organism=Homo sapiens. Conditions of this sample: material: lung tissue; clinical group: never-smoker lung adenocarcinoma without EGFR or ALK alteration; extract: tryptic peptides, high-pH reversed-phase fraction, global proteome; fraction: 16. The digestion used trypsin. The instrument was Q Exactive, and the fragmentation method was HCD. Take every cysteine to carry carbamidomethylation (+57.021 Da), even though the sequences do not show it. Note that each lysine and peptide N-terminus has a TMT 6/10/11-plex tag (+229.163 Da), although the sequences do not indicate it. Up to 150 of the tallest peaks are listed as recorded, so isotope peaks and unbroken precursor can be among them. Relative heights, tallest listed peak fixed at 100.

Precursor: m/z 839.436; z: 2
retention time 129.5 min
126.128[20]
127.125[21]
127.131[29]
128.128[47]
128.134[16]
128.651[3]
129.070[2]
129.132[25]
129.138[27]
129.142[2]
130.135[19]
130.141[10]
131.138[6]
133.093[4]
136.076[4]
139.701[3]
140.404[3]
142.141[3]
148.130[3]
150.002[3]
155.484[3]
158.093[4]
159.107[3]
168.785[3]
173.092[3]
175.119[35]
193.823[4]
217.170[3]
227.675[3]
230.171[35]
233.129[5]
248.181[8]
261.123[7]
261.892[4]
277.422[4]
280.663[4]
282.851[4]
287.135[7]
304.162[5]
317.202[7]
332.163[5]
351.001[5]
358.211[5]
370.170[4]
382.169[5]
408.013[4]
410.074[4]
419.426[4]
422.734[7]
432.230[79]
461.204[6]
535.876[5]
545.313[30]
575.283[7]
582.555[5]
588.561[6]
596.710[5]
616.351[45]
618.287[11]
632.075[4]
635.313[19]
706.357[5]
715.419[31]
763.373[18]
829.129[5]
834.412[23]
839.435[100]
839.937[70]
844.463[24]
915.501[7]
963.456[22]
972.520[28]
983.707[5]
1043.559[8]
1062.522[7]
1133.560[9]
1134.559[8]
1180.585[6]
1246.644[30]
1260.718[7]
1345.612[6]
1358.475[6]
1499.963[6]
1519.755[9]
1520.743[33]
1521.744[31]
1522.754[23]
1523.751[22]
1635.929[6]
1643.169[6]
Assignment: SDLAVEAGAPYAER
Match confidence: 99%
Modified residues: only the fixed ones
Monoisotopic mass: 1676.8573 Da
Backbone bonds with an ion: 11 of 13
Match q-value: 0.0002
Order taken from the database: P10-A12
Marked peaks: tag reporter (126.128); tag reporter (127.125); tag reporter (127.131); tag reporter (128.128); tag reporter (128.134); tag reporter (129.132); tag reporter (129.138); tag reporter (129.142); tag reporter (130.135); tag reporter (130.141); tag reporter (131.138); imm Y (136.076); y1-NH3 (158.093); y1 (175.119); whole tag (230.171); internal-PY-CO (233.129); internal-PY (261.123); y2-NH3 (287.135); y2 (304.162); b1 (317.202); internal-APY (332.163); b2 (432.230); internal-PYAE (461.204); b3 (545.313); b4 (616.351); y5-NH3 (618.287); y5 (635.313); y6 (706.357); b5 (715.419); y7 (763.373); y8 (834.412); precursor 2+ (839.435); precursor 2+ M+1 (839.937); b6 (844.463); b7 (915.501); y9 (963.456); b8 (972.520); b9 (1043.559); y10 (1062.522); y11 (1133.560); y11 M+1 (1134.559); y12 (1246.644)